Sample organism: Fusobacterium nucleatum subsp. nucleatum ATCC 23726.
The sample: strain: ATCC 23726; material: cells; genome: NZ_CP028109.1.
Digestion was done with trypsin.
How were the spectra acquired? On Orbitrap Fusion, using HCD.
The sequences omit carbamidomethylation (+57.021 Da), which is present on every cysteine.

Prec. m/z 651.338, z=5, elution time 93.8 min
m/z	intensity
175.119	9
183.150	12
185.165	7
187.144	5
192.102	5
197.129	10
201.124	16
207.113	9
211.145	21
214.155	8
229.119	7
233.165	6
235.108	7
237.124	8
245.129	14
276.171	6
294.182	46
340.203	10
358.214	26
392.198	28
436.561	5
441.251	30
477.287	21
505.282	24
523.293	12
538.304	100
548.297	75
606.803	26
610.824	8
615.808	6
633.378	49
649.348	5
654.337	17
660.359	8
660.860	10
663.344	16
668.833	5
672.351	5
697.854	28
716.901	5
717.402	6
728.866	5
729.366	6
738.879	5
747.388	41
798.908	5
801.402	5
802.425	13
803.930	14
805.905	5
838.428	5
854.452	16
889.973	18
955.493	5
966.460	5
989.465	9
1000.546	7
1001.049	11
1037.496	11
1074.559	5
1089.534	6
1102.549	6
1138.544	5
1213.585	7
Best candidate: QLGMTRPAFGGNLMATIVSPDHRPQMATVR [90%]
Mods: none | Explained intensity: 38% | Backbone bonds with an ion: 11 of 29 | Protein: Electron transfer flavoprotein FAD-binding domain protein (etfA, D5RDU7) | Taxon: Fusobacterium nucleatum | Order not shown by the fragments: Q1-N12, P20-D21, H22-R23, P24-V29
Peak assignments:
175.119	9	y1
183.150	12	none
185.165	7	none
187.144	5	none
192.102	5	none
197.129	10	none
201.124	16	none
207.113	9	none
211.145	21	none
214.155	8	a2
229.119	7	none
233.165	6	none
235.108	7	none
237.124	8	none
245.129	14	none
276.171	6	none
294.182	46	none
340.203	10	none
358.214	26	y3-NH3
392.198	28	none
436.561	5	y11^3
441.251	30	none
477.287	21	none
505.282	24	none
523.293	12	none
538.304	100	none
548.297	75	y9^2
606.803	26	b12-H2O^2
610.824	8	none
615.808	6	b12^2
633.378	49	none
649.348	5	none
654.337	17	y11^2
660.359	8	none
660.860	10	none
663.344	16	b13-H2O^2
668.833	5	none
672.351	5	b13^2
697.854	28	y12^2
716.901	5	none
717.402	6	none
728.866	5	b14-H2O^2
729.366	6	b14-H2O^2 13C
738.879	5	y13-NH3^2
747.388	41	y13^2
798.908	5	none
801.402	5	none
802.425	13	y7
803.930	14	y14^2
805.905	5	none
838.428	5	b8-NH3
854.452	16	y15^2
889.973	18	y16^2
955.493	5	y17^2
966.460	5	none
989.465	9	none
1000.546	7	none
1001.049	11	none
1037.496	11	none
1074.559	5	none
1089.534	6	none
1102.549	6	none
1138.544	5	none
1213.585	7	b12-NH3